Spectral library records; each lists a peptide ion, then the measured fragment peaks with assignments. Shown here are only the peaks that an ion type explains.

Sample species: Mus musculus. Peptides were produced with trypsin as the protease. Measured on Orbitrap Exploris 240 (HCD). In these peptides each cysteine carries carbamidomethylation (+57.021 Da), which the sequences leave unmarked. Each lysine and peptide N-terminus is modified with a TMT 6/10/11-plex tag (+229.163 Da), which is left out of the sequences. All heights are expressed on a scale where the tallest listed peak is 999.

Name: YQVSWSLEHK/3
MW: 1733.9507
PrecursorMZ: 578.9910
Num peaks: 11
110.071 999 imm(H)
136.076 42 imm(Y)
159.091 593 imm(W)
230.170 934 tag ion
257.171 79 y2++
376.275 344 y1+
513.335 102 y2+
521.292 57 b2+
620.361 59 b3+
642.379 55 y3+
707.392 72 b4+
Assignment confidence: 99%

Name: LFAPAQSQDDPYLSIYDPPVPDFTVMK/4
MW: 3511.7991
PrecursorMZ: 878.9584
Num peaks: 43
120.081 219 imm(F)
136.075 358 imm(Y)
173.128 139 internal LS-CO
185.092 101 internal DP-CO
195.112 142 internal PP
201.123 104 internal LS
213.087 358 internal DP
216.097 98 internal QS
230.169 348 tag ion
233.128 297 internal PY-CO
244.093 68 internal QD
261.123 182 internal PY
294.181 366 internal PPV
297.155 102 internal PAQ
310.139 119 internal DPP
343.253 115 b1+
360.155 112 internal PDF
374.206 84 internal PYL
376.275 749 y1+
446.152 142 internal SQDD
461.203 98 internal PDFT
490.322 314 b2+
506.260 89 internal PPVPD
507.315 921 y2+
533.364 64 a3+
533.792 79 y7++
561.359 999 b3+
606.384 332 y3+
680.380 580 y10++
707.432 265 y4+
729.449 399 b5+
829.513 65 a6+
854.500 232 y5+
857.508 429 b6+
944.538 125 b7+
969.528 91 y6+
1066.579 684 y7+
1072.599 97 b8+
1187.625 119 b9+
1262.700 98 y9+
1285.634 72 b10-NH3+
1302.651 564 b10+
1359.752 149 y10+
Assignment confidence: 99%

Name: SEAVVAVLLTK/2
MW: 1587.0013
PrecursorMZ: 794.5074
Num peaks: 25
230.170 999 tag ion
317.201 145 b1+
376.275 546 y1+
418.249 103 a2+
446.244 444 b2+
477.323 416 y2+
489.286 135 a3+
517.281 652 b3+
588.354 200 a4+
590.407 348 y3+
616.350 881 b4+
687.423 62 a5+
703.490 490 y4+
715.418 688 b5+
785.503 131 precursor-H2O++
786.455 804 b6+
802.558 257 y5+
857.529 60 a7+
873.596 444 y6+
885.523 632 b7+
972.664 315 y7+
998.607 375 b8+
1071.731 146 y8+
1111.689 141 b9+
1142.770 118 y9+
Assignment confidence: 99%